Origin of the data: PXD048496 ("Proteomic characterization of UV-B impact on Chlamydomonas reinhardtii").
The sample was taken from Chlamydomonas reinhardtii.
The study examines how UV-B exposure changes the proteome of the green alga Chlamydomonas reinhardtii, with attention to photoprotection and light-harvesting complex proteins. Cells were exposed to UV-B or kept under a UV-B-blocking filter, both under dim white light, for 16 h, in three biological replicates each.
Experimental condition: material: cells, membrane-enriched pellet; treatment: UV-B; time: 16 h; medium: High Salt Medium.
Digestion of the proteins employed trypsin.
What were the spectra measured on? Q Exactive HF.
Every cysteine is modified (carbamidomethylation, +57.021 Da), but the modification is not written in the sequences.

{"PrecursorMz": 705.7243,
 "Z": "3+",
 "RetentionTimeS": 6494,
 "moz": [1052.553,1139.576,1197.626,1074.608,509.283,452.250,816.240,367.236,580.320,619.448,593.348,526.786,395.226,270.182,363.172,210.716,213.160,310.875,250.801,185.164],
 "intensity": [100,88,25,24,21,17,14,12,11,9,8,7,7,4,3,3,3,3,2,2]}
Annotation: 1052.55 y10, 1139.58 y11, 509.28 y5, 452.25 b5, 367.24 a4, 580.32 y6, 395.23 b4, 270.18 internal-GIV, 213.16 internal-IV, 185.16 internal-IV-CO
Candidate sequences:
1) [Gln->pyro-Glu]-QGLIGIVLAQSPEFVAPHGAK | probable
Modifications: cyclisation to pyroglutamate on the N-terminus | Elemental formula: C98H155N25O27 | Error: -0.6 ppm | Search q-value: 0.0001 | Source protein: cysteine-S-conjugate beta-lyase (CHLRE_16g669550v5, A0A2K3CUB3) | Position in protein: 36-56 | Protein's organism: Chlamydomonas reinhardtii | Observed mass: 2114.151 Da | Order taken from the database: Q1-I4, I6-Q10, P12-V15, P17-K21